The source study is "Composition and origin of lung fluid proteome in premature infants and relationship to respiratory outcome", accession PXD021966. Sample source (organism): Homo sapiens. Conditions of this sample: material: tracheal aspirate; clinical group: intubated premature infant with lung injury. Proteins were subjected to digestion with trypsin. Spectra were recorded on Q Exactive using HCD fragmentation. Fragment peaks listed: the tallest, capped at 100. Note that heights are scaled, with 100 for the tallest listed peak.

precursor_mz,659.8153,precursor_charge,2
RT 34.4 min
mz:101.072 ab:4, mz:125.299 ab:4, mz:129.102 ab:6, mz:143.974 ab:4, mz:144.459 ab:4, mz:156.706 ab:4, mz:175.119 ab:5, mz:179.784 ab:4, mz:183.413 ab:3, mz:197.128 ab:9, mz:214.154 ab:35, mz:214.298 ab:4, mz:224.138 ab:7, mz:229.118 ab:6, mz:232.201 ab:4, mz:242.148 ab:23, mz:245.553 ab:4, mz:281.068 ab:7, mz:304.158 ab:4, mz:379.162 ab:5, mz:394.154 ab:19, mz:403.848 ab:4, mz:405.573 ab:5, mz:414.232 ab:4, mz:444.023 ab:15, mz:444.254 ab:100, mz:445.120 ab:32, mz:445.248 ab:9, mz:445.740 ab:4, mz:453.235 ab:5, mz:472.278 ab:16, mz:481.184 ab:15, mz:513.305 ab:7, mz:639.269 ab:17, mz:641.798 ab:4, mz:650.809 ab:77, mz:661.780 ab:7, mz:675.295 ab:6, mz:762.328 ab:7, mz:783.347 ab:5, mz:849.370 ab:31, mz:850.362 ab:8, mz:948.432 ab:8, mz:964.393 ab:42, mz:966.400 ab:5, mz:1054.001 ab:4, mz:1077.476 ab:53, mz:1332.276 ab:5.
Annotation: {"a1": 101.072, "y1": 175.119, "a2": 214.154, "b2-H2O": 224.138, "internal LD": 229.118, "b2": 242.148, "y2": 304.158, "b4-NH3": 453.235, "precursor-H2O^2": 650.809, "y5": 675.295, "y6": 762.328, "y7": 849.370, "y8": 964.393, "y9": 1077.476}
Putative peptide: QLLDSSNQEER (confidence 0.99)
PTMs: none; Chemical formula: C52H87N17O23; Calculated mass: 1317.6161 Da; Error: -0.0 ppm; Backbone bonds with an ion: 7 of 10; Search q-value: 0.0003; Protein: Inter-alpha-trypsin inhibitor heavy chain H4 (ITIH4, Q14624); Organism: Homo sapiens; Specificity: one end was not made by the enzyme; Order not shown by the fragments: Q1-L2, N7-E9